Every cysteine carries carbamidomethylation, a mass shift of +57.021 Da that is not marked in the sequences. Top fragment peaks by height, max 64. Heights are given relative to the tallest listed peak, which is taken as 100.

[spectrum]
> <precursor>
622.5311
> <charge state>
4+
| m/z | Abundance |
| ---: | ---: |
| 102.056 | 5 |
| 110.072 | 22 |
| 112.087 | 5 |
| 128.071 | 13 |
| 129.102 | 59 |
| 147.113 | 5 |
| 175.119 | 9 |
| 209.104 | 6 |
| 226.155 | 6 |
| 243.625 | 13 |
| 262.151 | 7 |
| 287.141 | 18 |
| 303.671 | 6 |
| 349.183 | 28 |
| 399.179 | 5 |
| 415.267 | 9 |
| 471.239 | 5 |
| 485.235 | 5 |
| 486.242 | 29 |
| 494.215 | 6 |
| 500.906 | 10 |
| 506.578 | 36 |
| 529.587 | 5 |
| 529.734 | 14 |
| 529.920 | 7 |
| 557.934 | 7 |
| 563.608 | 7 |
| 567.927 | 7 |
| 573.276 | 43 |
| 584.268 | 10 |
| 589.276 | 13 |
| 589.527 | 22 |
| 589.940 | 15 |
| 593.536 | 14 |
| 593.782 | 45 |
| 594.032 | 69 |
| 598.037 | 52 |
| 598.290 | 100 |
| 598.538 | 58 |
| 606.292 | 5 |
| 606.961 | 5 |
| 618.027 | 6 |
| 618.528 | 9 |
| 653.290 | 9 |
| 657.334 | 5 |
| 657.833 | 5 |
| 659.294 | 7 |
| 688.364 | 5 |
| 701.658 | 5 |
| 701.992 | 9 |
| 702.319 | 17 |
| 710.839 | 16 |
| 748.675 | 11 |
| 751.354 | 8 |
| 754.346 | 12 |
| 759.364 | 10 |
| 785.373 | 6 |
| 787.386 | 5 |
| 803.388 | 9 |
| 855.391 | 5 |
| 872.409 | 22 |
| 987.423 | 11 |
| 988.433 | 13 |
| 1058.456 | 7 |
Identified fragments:
175.119,y1
262.151,y2
349.183,y3
486.242,y4
243.625,y4(2+)
573.276,y5
287.141,y5(2+)
702.319,y6
987.423,y9
494.215,y9(2+)
1058.456,y10
529.734,y10(2+)
399.179,y11(3+)
710.839,y13(2+)
759.364,y14(2+)
506.578,y14(3+)
415.267,b4
688.364,b7
803.388,b8
785.373,b8-H2O
872.409,b9-H3PO4
485.235,b10-H3PO4(2+)
787.386,b16-H3PO4(2+)
598.037,precursor-H3PO4(4+)
618.027,precursor-H2O(4+)
209.104,internal-HA
226.155,internal-PK
102.056,imm E
110.072,imm H
112.087,imm R-NH3
598.290,precursor-H3PO4(4+) iso1
598.538,precursor-H3PO4(4+) iso2
988.433,y9 iso1
Proposed sequence: KGTKGSEDS(ph)PPKHAGNNESHSSR (0.95)
Elemental formula: C96H156N35O41P; Calculated monoisotopic mass: 2486.0936 Da; Precursor mass error: +0.7 ppm; Explained intensity: 59%; Cleavages seen: 14 of 22; Source protein: Phosphatidylserine synthase 1 (PTDSS1, P48651); Organism: Homo sapiens

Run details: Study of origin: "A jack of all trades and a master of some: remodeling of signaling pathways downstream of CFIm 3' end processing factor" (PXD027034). The sample was taken from Homo sapiens. Sample details: material: cultured cells (cell line). The instrument was Q Exactive HF.